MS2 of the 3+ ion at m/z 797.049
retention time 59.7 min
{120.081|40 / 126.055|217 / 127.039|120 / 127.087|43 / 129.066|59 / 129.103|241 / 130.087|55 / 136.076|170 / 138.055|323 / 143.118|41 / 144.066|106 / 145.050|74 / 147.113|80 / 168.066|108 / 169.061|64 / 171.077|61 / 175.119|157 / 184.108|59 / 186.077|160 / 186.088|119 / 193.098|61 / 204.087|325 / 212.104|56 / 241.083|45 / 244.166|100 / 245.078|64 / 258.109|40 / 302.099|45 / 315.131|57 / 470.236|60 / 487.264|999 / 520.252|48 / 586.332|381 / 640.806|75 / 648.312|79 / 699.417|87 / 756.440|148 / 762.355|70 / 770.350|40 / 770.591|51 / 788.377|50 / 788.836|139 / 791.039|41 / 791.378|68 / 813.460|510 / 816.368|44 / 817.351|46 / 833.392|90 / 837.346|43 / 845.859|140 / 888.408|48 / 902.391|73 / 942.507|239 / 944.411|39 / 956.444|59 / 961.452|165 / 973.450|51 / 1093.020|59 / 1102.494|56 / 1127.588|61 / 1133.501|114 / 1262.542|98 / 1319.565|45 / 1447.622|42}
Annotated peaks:
int GA: 129.066
y1: 175.119
a2: 184.108
int QG: 186.088
b2: 212.104
int DE: 245.078
int QE: 258.109
int GDE: 302.099
int EGQ: 315.131
y4-NH3: 470.236
y4: 487.264
b5: 520.252
y5: 586.332
b6: 648.312
y6: 699.417
y7: 756.440
b8: 762.355
y15-NH3++: 770.350
precursor-H2O+++: 791.039
precursor-H2O+++ iso1: 791.378
y8: 813.460
b9-NH3: 816.368
b9: 833.392
y9: 942.507
b10: 961.452
y11: 1127.588
b12: 1133.501
b13: 1262.542
b14: 1319.565
b15: 1447.622
Candidate: [Carbamidomethyl]-GPPPNQGGAQGDEGQEGGIVPSQR - about even, 60%; alternatively something unlisted - about even, 40%

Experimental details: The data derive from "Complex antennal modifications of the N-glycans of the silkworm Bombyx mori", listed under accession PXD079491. Sample species: Bombyx mori. Sample conditions: extract: HILIC glycopeptide enrichment, trypsin in-solution digest. Peptides were produced with trypsin as the protease. Tandem mass spectra were obtained on Q Exactive HF by means of HCD fragmentation.